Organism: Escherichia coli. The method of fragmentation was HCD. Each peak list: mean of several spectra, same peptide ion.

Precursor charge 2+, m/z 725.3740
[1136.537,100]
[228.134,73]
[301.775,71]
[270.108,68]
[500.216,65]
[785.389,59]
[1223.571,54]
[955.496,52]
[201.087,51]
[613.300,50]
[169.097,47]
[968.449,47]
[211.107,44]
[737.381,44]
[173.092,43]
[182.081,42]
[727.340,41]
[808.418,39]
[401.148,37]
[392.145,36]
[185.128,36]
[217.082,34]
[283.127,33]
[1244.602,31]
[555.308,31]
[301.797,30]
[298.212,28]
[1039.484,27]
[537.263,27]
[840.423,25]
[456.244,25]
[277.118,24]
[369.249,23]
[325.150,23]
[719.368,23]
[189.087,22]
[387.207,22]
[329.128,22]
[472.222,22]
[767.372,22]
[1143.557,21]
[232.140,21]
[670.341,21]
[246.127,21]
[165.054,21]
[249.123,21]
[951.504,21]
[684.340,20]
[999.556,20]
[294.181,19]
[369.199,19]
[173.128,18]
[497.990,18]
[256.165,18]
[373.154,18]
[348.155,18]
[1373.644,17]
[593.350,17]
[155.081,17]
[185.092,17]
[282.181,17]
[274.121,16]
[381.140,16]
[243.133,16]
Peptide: LLSPAC(+57.02)ASLDQFK
How sure: near certain
Lower-ranked matches: none
Mods: carbamidomethylation on C6
Monoisotopic mass: 1448.7334 Da
Intensity explained: 19%
Bonds covered: 8 of 12
From protein: UDP-N-acetylmuramoylalanine--D-glutamate ligase (murD, P14900)
Labelled peaks: 294.181 (y2), 537.263 (y4), 737.381 (y6), 808.418 (y7), 968.449 (y8), 1039.484 (y9), 1136.537 (y10), 1223.571 (y11), 719.368 (y6-H2O)